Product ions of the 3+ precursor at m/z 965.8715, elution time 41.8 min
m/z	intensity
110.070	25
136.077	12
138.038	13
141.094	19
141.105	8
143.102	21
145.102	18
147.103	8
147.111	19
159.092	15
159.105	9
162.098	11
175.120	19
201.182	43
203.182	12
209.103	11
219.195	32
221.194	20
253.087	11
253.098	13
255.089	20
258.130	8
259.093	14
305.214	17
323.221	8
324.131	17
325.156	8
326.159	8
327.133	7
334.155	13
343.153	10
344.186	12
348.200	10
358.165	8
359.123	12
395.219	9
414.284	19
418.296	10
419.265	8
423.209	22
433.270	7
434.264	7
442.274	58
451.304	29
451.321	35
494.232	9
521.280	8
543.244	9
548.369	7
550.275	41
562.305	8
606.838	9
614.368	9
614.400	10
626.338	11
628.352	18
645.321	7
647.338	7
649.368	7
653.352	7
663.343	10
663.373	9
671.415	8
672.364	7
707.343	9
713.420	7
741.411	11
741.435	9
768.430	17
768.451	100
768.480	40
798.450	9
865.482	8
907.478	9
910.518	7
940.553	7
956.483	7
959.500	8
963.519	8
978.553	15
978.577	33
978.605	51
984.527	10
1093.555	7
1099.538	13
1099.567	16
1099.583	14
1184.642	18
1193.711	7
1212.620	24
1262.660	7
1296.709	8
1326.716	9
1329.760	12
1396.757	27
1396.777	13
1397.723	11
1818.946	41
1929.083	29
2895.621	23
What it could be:
* (itraq8)-HWIGGEDILAVAHDVPIPGYK(itraq8): 0.99
Modifications: an iTRAQ 8-plex tag on the N-terminus and an iTRAQ 8-plex tag on K21; Chemical formula: C121[13C]14H207N33[15N]2O35; Bonds covered: 15 of 20; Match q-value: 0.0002; Measured neutral mass: 2894.593 Da; Order not shown by the fragments: G5-E6, V11-A12, H13-D14, P16-I17, G19-Y20
Peak identities:
ion	m/z
y1	451.32
y3	671.42
y4	768.45
y6	978.61
y9	1329.76
b1	442.27
b2	628.35
b3	741.44
b4	798.45
b6	984.53
b7	1099.54
b7++	550.28
b8	1212.62
b9++	663.37
b10	1396.76
b14	1818.95
b15++	959.50
a1	414.28
a8	1184.64
internal-AHD	324.13
internal-GGED	359.12
imm(H)	110.07
imm(Y)	136.08
imm(W)	159.09
tag ion	305.21

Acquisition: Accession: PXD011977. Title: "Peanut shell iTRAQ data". Species of origin: Arachis hypogaea. Sample conditions: run type: fraction series; material: shell; extract: high-pH reversed-phase peptide fraction; itraq channels: mixed treatment conditions. Protein digestion was performed with trypsin. The spectra were recorded on TripleTOF 5600.